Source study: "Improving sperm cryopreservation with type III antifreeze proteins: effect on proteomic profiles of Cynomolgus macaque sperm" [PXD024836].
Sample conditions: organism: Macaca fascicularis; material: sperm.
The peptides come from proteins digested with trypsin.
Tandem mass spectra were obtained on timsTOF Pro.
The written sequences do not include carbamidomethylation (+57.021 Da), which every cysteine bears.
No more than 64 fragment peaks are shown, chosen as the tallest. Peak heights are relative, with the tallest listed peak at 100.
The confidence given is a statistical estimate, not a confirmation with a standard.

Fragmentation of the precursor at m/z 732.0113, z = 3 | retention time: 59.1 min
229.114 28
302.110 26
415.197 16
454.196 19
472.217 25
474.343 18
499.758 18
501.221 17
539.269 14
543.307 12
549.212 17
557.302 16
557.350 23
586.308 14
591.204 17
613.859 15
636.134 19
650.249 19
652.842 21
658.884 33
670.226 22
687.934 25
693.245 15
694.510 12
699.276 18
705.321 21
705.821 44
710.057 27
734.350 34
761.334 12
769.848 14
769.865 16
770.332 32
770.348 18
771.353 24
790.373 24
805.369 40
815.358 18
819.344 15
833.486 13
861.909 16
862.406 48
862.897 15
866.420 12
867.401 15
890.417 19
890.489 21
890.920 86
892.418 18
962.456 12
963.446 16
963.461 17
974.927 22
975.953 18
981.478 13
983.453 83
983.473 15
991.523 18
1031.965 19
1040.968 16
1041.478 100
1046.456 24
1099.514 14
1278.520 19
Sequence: IDWGLAEFYHPGQEYNVR
Confidence: 0.99
Modifications: none
Chemical formula: C102H140N26O29
Mass error: -7.2 ppm
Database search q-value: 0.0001
Measured neutral mass: 2193.012 Da
Termini: one end was not made by the enzyme
Stretches of unproven order: F8-Y9, P11-R18
Fragment annotation: 229.114 = b_2, 415.197 = b_3, 454.196 = b_4-H2O, 472.217 = b_4, 705.321 = y_11^2, 761.334 = y_12-NH3^2, 769.848 = y_12^2, 770.348 = y_12^2 M+1, 790.373 = y_6-H2O, 805.369 = y_13^2, 861.909 = y_14^2, 890.417 = y_15^2, 962.456 = y_8, 974.927 = y_16-NH3^2, 983.473 = y_16^2, 1031.965 = y_17-H2O^2, 1040.968 = y_17^2, 1099.514 = y_9